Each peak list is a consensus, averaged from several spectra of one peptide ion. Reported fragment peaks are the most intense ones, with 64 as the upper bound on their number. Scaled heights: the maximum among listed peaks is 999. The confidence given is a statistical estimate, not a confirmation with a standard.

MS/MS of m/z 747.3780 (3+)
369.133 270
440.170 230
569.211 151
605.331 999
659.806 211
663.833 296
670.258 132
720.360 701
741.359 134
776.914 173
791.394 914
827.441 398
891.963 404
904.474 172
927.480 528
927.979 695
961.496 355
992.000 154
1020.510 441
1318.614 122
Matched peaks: y(5)+ (605.331), y(6)+ +D (720.360), y(7)+ +A (791.394), y(8)+ +I (904.474), y(9)+ +G (961.496), y(12)++ +HDL (663.833), y(14)++ +LL (776.914), y(15)++ +T (827.441), y(16)++ +E (891.963), y(17)++ +A (927.480), y(18)++ +E (992.000), y(19)++ +G (1020.510), b(4)-H2O+ (369.133), b(5)-H2O+ (440.170), b(6)-H2O+ (569.211), b(7)-H2O+ (670.258), b(13)-H2O+ (1318.614), b(13)-H2O++ (659.806), parent-H2O+++ (741.359), y(17)++ 13C (927.979)
Peptide call: EAGEAETLLHDLGIADPFSVR
Reliability: 99%
Modified residues: none; Intensity explained: 100%; Backbone bonds with an ion: 12 of 20; Order not fixed by the main ion series: E1-A2, H10-L12, P17-R21

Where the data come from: The biological material was derived from Zea mays. The experiment used CID for fragmentation.